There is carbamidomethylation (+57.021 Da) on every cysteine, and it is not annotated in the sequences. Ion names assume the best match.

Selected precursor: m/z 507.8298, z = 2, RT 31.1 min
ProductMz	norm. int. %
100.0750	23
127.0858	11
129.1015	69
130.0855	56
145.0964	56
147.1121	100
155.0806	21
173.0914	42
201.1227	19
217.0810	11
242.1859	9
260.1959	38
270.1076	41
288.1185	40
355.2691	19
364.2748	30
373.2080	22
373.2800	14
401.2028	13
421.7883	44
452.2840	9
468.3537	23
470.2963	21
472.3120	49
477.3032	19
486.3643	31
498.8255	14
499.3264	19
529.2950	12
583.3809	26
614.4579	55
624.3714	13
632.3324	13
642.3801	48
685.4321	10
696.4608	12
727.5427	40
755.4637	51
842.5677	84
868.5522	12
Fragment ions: y_1 = 147.11; y_2 = 260.20; y_3 = 373.28; y_4 = 486.36; y_5 = 614.46; y_6 = 727.54; y_6^2+ = 364.27; y_7 = 842.57; y_7^2+ = 421.79; y_8^2+ = 472.31; b_2 = 173.09; b_3 = 288.12; b_4 = 401.20; b_5 = 529.30; b_6 = 642.38; b_7 = 755.46; b_8 = 868.55; y_1-H2O = 129.10; y_1-NH3 = 130.09; y_2-H2O = 242.19; y_3-H2O = 355.27; y_4-H2O = 468.35; b_2-H2O = 155.08; b_3-H2O = 270.11; b_6-H2O = 624.37; a_2 = 145.10; a_4 = 373.21; precursor-H2O^2+ = 498.83; internal TD = 217.08; internal DIKL = 470.30
Proposed sequence: ATDIKLIIK (0.99)
Mods: none | Formula: C47H87N11O13 | Bond coverage: 8 of 8 | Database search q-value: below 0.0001 | Taxon: Flavobacterium johnsoniae | Measured neutral mass: 1013.645 Da | Residues whose order the peaks leave open: none

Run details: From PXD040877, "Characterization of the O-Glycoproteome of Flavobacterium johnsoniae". The sample was obtained from Flavobacterium johnsoniae UW101. Experimental condition: strain: UW101; extract: SDS-PAGE gel bands, trypsin digest. Digestion protease: trypsin. Run on Orbitrap Fusion Lumos.